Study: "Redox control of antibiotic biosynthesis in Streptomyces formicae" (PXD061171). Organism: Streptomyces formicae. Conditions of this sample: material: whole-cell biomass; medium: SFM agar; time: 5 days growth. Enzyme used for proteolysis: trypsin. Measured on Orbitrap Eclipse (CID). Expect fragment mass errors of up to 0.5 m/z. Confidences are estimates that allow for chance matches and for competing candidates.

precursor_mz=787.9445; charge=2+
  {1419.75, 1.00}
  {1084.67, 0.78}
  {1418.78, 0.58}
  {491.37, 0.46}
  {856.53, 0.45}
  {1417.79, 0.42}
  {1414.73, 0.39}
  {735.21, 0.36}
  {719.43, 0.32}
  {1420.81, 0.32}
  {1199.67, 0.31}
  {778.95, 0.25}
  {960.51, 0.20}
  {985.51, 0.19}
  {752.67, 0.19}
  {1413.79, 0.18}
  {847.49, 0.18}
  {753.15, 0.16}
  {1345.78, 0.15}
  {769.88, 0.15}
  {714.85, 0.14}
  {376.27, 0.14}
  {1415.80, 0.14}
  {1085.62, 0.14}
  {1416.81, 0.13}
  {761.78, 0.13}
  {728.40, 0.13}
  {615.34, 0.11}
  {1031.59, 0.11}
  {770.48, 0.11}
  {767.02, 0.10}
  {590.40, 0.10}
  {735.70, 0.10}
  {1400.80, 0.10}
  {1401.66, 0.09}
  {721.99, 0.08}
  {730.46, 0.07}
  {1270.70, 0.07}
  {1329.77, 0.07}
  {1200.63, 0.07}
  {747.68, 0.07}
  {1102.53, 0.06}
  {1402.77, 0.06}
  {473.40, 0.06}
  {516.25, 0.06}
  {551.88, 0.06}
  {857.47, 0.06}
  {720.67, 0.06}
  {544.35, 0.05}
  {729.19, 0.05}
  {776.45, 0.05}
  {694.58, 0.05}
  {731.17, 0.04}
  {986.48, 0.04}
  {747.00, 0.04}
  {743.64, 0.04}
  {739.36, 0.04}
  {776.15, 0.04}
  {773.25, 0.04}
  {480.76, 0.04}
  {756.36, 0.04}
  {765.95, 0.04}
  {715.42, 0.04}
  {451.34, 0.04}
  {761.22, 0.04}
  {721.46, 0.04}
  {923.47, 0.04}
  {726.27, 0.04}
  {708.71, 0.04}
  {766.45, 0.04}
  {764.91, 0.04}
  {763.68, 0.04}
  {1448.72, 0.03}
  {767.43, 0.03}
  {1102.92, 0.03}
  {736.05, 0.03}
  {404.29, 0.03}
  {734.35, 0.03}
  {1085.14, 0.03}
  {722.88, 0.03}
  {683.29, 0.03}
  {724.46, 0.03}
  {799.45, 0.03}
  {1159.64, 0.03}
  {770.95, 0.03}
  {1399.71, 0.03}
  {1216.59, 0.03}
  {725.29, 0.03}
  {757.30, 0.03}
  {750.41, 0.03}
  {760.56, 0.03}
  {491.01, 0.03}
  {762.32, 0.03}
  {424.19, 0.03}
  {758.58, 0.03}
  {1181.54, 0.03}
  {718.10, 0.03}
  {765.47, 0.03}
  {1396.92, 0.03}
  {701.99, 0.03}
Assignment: (tmtpro)-ADVEGAIAAGGLAR - 0.99
Error: -0.3 ppm | Bond coverage: 12 of 13 | Species: Streptomyces formicae | Residues whose order the peaks leave open: A9-G10
Fragment matches:
- 376.27: b1
- 491.37: b2
- 544.35: y6
- 590.40: b3
- 615.34: y7
- 719.43: b4
- 728.40: y8
- 776.45: b5
- 778.95: p-H2O++
- 799.45: y9
- 847.49: b6
- 856.53: y10
- 857.47: y10 M+1
- 960.51: b7
- 985.51: y11
- 986.48: y11 M+1
- 1031.59: b8
- 1084.67: y12
- 1159.64: b10
- 1199.67: y13
- 1200.63: y13 M+1
- 1216.59: b11
- 1329.77: b12
- 1400.80: b13
- 1401.66: b13 M+1